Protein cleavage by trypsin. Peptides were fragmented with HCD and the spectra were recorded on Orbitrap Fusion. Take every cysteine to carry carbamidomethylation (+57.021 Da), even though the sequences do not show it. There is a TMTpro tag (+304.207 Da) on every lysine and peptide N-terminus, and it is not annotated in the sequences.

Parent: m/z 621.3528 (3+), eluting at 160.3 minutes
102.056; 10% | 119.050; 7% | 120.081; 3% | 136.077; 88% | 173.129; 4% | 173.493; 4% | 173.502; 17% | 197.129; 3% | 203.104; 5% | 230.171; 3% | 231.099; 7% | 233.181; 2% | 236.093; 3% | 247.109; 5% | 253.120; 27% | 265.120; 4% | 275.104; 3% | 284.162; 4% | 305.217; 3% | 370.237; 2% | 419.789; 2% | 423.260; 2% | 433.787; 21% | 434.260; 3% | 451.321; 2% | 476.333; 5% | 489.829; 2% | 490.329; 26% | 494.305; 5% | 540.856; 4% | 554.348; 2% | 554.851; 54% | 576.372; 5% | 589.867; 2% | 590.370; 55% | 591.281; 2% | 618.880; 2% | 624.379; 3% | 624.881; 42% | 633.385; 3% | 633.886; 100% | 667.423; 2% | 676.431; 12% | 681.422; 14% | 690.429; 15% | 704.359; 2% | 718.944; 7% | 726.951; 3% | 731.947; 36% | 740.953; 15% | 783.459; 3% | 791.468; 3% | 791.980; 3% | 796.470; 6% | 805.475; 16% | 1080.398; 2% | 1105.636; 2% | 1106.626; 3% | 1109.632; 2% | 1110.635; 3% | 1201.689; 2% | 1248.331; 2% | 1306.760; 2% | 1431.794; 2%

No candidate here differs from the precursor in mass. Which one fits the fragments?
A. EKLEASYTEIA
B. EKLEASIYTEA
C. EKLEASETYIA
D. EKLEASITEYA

Candidate D.

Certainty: 99%
Peak identities:
| m/z | ion |
|---|---|
| 253.120 | y2 |
| 434.260 | b1 |
| 433.787 | b2++ |
| 490.329 | b3++ |
| 554.851 | b4++ |
| 590.370 | b5++ |
| 633.886 | b6++ |
| 690.429 | b7++ |
| 740.953 | b8++ |
| 805.475 | b9++ |
| 624.881 | b6-H2O++ |
| 681.422 | b7-H2O++ |
| 731.947 | b8-H2O++ |
| 796.470 | b9-H2O++ |
| 203.104 | internal TE-CO |
| 231.099 | internal TE |
| 102.056 | immonium E |
| 136.077 | immonium Y |
| 305.217 | whole tag |